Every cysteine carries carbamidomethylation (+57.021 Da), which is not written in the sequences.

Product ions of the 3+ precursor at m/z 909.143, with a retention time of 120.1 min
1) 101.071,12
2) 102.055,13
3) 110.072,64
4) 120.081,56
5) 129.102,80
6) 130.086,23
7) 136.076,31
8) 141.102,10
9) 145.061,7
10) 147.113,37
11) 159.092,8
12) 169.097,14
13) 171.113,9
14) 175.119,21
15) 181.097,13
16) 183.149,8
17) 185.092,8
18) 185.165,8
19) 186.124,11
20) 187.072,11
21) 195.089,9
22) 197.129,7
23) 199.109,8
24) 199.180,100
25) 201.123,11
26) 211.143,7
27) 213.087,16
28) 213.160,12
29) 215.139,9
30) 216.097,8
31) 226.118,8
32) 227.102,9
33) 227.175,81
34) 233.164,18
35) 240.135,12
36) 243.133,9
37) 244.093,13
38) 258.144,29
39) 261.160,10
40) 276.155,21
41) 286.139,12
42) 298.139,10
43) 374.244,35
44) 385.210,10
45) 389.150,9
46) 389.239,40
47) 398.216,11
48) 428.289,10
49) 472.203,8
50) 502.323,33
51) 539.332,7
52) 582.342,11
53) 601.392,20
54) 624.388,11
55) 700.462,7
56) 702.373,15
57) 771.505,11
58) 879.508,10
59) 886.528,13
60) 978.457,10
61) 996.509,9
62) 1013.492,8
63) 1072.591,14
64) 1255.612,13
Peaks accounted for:
102.055 → E immonium
110.072 → H immonium
120.081 → F immonium
129.102 → y(1)-H2O
130.086 → y(1)-NH3
145.061 → int. SG
147.113 → y(1)
171.113 → int. AV
185.165 → int. VI-CO
186.124 → int. GK
187.072 → int. GE
195.089 → int. HG
199.180 → a(2)
213.160 → int. VI
215.139 → int. LE-CO
216.097 → int. ASG
227.175 → b(2)
233.164 → int. IF-CO
243.133 → int. LE
244.093 → int. NE
258.144 → y(2)-H2O
261.160 → int. IF
276.155 → y(2)
286.139 → int. DAV
374.244 → b(3)
385.210 → int. DAVV
389.239 → y(3)
398.216 → int. FLH
502.323 → y(4)
601.392 → y(5)
624.388 → b(5)
700.462 → y(6)
771.505 → y(7)
886.528 → y(8)
1072.591 → y(10)
Candidate sequences:
1. IIFLHGKVNEASGDGDGEDAVVILEK: 90%
Modified residues: none; Elemental formula: C120H193N31O41; Calculated mass: 2724.3970 Da; Precursor neutral mass: 2724.407 Da

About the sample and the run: Taxonomy: Homo sapiens. Sample details: strain: ZR-75-1; material: cultured breast cancer cells; health: breast carcinoma cell line; method: label-free LC-MS/MS, Q Exactive. Cleaved with trypsin. How were the ions fragmented? By HCD.